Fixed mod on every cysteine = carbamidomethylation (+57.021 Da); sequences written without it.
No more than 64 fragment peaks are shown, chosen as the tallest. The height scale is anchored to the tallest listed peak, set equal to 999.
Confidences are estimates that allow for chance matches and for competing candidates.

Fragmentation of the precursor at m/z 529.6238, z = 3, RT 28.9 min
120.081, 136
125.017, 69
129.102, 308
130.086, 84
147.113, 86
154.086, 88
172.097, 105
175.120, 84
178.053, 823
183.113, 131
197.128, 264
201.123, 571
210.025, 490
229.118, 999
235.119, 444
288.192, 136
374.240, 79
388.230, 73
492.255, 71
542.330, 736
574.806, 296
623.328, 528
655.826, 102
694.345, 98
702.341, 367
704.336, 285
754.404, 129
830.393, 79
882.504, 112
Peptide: VEIPHEKPDPAVQK
Confidence: near certain
Other contenders: none
Chemical formula: C71H115N19O22
Error: +2.0 ppm
Share of listed intensity explained: 61%
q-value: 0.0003
Source protein: Alpha-ketoglutarate decarboxylase (kgd, A0A9R0P5B5)
Protein positions: 489-502
Species: Amycolatopsis mediterranei
Fragment assignments: b2 = 229.118; y5 = 542.330; a2 = 201.123; y11 2+ = 623.328; int. PH = 235.119; y1-H2O = 129.102; y10 2+ = 574.806; int. PHEKPD = 704.336; y7 = 754.404; y8 = 882.504; y1 = 147.113; y1-NH3 = 130.086; y3 = 374.240; int. PHEK = 492.255

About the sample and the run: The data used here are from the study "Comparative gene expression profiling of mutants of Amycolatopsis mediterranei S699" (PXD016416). Material from Amycolatopsis mediterranei S699 was analysed. Conditions of this sample: material: cells. The proteins underwent trypsin digestion. Which instrument? Q Exactive.